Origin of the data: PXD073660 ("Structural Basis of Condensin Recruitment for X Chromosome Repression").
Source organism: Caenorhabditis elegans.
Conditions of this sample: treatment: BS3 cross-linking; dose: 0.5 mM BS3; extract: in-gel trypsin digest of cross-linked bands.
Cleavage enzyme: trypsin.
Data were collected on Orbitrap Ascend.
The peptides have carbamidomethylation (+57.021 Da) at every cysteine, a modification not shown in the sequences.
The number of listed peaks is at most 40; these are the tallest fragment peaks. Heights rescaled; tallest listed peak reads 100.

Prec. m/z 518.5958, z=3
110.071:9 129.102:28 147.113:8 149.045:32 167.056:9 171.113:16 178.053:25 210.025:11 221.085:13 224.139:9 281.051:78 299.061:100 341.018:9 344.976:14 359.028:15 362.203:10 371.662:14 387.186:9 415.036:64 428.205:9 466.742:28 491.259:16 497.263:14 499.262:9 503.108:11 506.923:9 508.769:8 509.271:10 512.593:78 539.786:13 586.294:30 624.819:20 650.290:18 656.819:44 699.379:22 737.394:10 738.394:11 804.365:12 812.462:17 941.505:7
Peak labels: 147.113 y1 +K | 362.203 y4 +GGT | 499.262 y5 +H | 586.294 y6 +S | 699.379 y7 +I | 812.462 y8 +L | 941.505 y9 +E | 539.786 y10^2+ +H | 656.819 y12^2+ +SM(ox) | 371.662 b6^2+ | 428.205 b7^2+ +L | 129.102 y1-18 | 624.819 y12-64^2+ | 224.139 b2-18 | 497.263 precursor-64^3+ | 512.593 precursor-18^3+ | 110.071 imm H
Top hit: (ac)-AKSM(ox)HELISHGGTK
Conf.: 0.75
Alternatives: AK(ac)SM(ox)HELISHGGTK (0.05)